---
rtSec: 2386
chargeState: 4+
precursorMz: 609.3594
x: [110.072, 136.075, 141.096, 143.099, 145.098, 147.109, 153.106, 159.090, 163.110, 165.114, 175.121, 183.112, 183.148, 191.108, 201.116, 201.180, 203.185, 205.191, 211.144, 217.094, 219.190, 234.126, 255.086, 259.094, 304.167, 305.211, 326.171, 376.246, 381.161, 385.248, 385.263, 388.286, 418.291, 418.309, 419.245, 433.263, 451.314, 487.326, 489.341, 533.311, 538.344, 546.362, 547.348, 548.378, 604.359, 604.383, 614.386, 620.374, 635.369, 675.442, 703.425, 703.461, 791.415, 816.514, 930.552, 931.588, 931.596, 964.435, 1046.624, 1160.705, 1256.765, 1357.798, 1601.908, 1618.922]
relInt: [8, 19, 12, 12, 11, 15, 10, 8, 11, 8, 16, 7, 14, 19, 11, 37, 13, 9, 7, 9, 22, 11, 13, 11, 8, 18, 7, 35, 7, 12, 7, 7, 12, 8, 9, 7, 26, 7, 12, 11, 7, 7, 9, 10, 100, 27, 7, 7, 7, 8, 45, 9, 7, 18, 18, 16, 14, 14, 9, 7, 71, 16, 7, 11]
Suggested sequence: (+304.21)-AIDVLNFTPLN(+0.98)NK(+304.21)PIR
Probability: 50%
Next best: (+304.21)-ALDVLNFTPLN(+0.98)NK(+304.21)PIR, 50%
Neutral mass: 2433.408 Da
Peak annotations for the first candidate: b3 at 604.359, y8 at 1256.765, b4 at 703.425, b1 at 376.246, whole tag at 305.211, b5 at 816.514, b6 at 930.552, y9 at 1357.798, y1 at 175.121, int(PL-CO) at 183.148, y5 at 931.596, b2 at 489.341, y11 at 1618.922, int(NK(+304.21)) at 547.348, y6 at 1046.624, int(PLN(+0.98)) at 326.171, int(PL) at 211.144, y3 at 385.263, y8-NH3++ at 620.374, y11-NH3 at 1601.908

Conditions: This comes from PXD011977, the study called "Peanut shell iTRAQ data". Sample source (organism): Arachis hypogaea. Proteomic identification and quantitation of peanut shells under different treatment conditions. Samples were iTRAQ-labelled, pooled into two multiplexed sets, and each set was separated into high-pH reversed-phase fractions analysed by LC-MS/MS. Conditions of this sample: run type: fraction series; material: shell; extract: high-pH reversed-phase peptide fraction; itraq channels: mixed treatment conditions. Digestion of the proteins employed trypsin. The instrument was TripleTOF 5600.